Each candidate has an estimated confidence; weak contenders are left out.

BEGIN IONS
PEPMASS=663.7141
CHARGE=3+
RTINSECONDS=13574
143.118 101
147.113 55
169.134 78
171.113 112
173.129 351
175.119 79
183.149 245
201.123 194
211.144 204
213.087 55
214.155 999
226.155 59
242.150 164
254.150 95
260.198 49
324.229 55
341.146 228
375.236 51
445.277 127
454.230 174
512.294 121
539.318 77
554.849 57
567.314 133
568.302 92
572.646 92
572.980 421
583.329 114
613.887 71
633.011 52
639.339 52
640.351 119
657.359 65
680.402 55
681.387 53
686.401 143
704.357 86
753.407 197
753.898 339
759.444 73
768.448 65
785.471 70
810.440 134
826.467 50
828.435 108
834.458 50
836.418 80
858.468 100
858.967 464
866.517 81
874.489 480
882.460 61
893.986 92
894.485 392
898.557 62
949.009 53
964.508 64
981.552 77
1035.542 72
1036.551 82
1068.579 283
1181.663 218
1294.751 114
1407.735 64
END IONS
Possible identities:
- [Carbamidomethyl]-ALPDQLLLSDLLQHTVR | 35%
Observed mass: 1988.120 Da
Peak annotations:
| m/z | ion |
|---|---|
| 214.155 | a(2) |
| 874.489 | y(15)++ |
| 1068.579 | y(9) |
| 341.146 | internal PDQ |
| 1181.663 | y(10) |
| 454.230 | b(4) |
| 242.150 | b(2) |
| 567.314 | internal PDQLL |
| 512.294 | y(4) |
| 640.351 | y(5) |
| 1294.751 | y(11) |
| 583.329 | y(15)+++ |
| 858.468 | b(15)++ |
| 866.517 | y(7) |
| 175.119 | y(1) |
| 981.552 | y(8) |
| 759.444 | y(13)-H2O++ |
| 768.448 | y(13)++ |
| 680.402 | internal PDQLLL |
| 375.236 | y(3) |

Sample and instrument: Recorded for this sample: organism: Synechococcus; treatment: cyanophage infection. Digestion enzyme: trypsin. Instrument: Q Exactive, HCD.